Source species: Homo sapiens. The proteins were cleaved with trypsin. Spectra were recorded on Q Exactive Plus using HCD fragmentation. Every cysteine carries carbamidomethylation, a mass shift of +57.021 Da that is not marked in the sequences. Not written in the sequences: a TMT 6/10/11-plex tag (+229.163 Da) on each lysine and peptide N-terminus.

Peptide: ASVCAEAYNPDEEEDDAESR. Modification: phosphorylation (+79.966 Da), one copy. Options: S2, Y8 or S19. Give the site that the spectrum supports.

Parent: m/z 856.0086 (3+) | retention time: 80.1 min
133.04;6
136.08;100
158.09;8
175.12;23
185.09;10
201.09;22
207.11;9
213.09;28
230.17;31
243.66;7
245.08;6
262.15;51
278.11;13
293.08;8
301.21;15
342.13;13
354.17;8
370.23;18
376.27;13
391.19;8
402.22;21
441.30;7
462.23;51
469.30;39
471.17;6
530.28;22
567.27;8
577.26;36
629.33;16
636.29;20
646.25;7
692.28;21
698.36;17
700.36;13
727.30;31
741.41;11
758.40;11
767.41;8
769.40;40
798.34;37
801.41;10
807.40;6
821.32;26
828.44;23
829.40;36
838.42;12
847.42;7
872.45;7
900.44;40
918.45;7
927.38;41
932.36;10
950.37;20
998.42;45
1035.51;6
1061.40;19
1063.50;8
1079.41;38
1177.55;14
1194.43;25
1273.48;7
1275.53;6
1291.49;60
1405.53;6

The residue carrying it is S2: AS[Phospho]VCAEAYNPDEEEDDAESR. S2, not Y8, is consistent with b5 at 798.34, b6 at 927.38 and b7 at 998.42. Modification at S2 explains y2 at 262.15, y4 at 462.23 and y11 at 1291.49; modification at S19 does not.

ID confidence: 99%
Peak labels:
| m/z | ion |
|---|---|
| 136.08 | imm. Y |
| 1291.49 | y11 |
| 462.23 | y4 |
| 262.15 | y2 |
| 998.42 | b7 |
| 927.38 | b6 |
| 900.44 | b7-H3PO4 |
| 469.30 | b3-H3PO4 |
| 1079.41 | y9 |
| 798.34 | b5 |
| 577.26 | y5 |
| 829.40 | b6-H3PO4 |
| 727.30 | b4 |
| 230.17 | intact tag |
| 213.09 | PD internal |
| 821.32 | y7 |
| 1194.43 | y10 |
| 175.12 | y1 |
| 201.09 | AE internal |
| 692.28 | y6 |
| 950.37 | y8 |
| 1061.40 | y9-H2O |
| 370.23 | b2-H3PO4 |
| 629.33 | b4-H3PO4 |
| 301.21 | b1 |
| 1177.55 | b9-H3PO4 |
| 700.36 | b5-H3PO4 |
| 278.11 | YN internal |
| 342.13 | PDE internal |
| 185.09 | PD-CO internal |
| 932.36 | y8-H2O |
| 567.27 | b3 |
| 158.09 | y1-NH3 |
| 391.19 | y3 |
| 1063.50 | b8-H3PO4 |
| 646.25 | y11²⁺ |
| 1273.48 | y11-H2O |
| 1275.53 | b9 |
| 1405.53 | y12 |
| 471.17 | PDEE internal |
| 133.04 | imm. C(cam) |
| 245.08 | DE internal |